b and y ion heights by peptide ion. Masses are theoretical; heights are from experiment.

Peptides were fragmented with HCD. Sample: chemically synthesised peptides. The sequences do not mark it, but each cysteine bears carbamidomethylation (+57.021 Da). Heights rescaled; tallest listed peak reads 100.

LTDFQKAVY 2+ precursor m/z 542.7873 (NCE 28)
182.081=100 = y1
215.139=52 = b2
281.150=17 = y2
330.166=15 = b3
352.187=1 = y3
367.198=3 = b6²⁺
378.208=2 = y6²⁺
402.716=17 = b7²⁺
452.250=4 = b8²⁺
477.234=4 = b4
480.282=18 = y4
486.245=4 = y8²⁺
605.293=11 = b5
608.340=16 = y5
733.388=11 = b6
755.409=23 = y6
804.425=77 = b7
870.436=72 = y7
903.493=70 = b8
971.483=39 = y8

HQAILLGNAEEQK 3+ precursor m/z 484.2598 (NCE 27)
147.113=8 = y1
225.627=3 = b4²⁺
266.125=9 = b2
275.171=5 = y2
282.169=5 = b5²⁺
302.650=2 = y5²⁺
337.162=9 = b3
338.711=2 = b6²⁺
359.672=3 = y6²⁺
367.221=2 = b7²⁺
388.183=2 = y7²⁺
404.214=6 = y3
424.243=2 = b8²⁺
444.725=6 = y8²⁺
450.246=50 = b4
459.761=5 = b9²⁺
533.257=18 = y4
563.330=100 = b5
604.294=17 = y5
676.414=11 = b6
718.337=18 = y6
733.436=9 = b7
775.358=58 = y7
847.478=4 = b8
888.442=13 = y8

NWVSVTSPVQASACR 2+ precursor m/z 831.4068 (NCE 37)
175.119=22 = y1
301.130=100 = b2
335.150=6 = y2
400.198=48 = b3
406.187=9 = y3
487.230=8 = b4
488.237=2 = y9²⁺
493.219=11 = y4
564.256=16 = y5
692.314=10 = y6
774.378=2 = b7
791.383=3 = y7
888.436=73 = y8
975.468=50 = y9
1076.515=91 = y10
1175.584=25 = y11
1262.616=93 = y12
1361.684=34 = y13

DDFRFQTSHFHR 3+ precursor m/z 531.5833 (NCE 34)
175.119=94 = y1
230.127=3 = y3²⁺
231.061=15 = b2
298.656=47 = y4²⁺
312.178=37 = y2
342.172=10 = y5²⁺
392.696=7 = y6²⁺
405.182=5 = b6²⁺
455.706=4 = b7²⁺
456.725=1 = y7²⁺
459.246=100 = y3
530.260=9 = y8²⁺
534.231=11 = b4
567.752=7 = b9²⁺
596.305=44 = y4
608.310=4 = y9²⁺
641.286=2 = b10²⁺
681.299=8 = b5
681.844=17 = y10²⁺
683.337=24 = y5
709.815=2 = b11²⁺
784.385=13 = y6
809.358=11 = b6
910.405=5 = b7
997.437=13 = b8
1134.496=2 = b9
1281.565=1 = b10